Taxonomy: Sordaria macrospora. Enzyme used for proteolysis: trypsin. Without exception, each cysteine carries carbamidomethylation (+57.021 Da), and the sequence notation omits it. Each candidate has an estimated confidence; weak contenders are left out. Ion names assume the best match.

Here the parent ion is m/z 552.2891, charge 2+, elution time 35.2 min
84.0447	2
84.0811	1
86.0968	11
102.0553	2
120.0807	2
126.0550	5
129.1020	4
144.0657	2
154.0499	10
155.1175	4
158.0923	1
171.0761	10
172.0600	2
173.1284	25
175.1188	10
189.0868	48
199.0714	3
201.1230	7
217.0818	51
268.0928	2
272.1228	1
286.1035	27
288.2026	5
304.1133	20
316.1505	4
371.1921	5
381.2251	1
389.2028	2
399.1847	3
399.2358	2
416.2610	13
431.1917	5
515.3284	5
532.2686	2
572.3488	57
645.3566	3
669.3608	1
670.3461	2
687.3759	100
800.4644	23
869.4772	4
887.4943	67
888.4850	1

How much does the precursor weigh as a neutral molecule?
1102.564 Da, i.e. (m/z − 1.00728) × 2.

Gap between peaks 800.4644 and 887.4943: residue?
The gap amounts to 87.0299; the matching residue is serine (S) at residue mass 87.0320.

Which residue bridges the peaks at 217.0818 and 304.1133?
A difference of 87.0315 is observed; it matches serine (S), residue mass 87.0320.

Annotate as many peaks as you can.
y1 +R = 175.12, y2 +L = 288.20, y3 +Q = 416.26, y4 +V = 515.33, y5 +G = 572.35, y6 +D = 687.38, y7 +I = 800.46, y8 +S = 887.49, b2 +SE = 217.08, b3 +S = 304.11, y1-17 = 158.09, y3-17 = 399.24, y6-18 = 669.36, y6-17 = 670.35, y8-18 = 869.48, b2-18 = 199.07, b3-18 = 286.10, b4-18 = 399.18, a2 = 189.09, int(SI-28) = 173.13, int(SI) = 201.12, int(DGV) = 272.12, int(SID) = 316.15, immonium E-18 = 84.04, immonium L/I = 86.10, immonium E = 102.06

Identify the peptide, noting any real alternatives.
SESIDGVQLR - 0.99

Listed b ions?
b2 and b3.

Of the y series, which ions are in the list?
y1, y2, y3, y4, y5, y6, y7 and y8.

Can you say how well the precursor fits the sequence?
A theoretical m/z of 552.2882 puts the error at +1.6 ppm.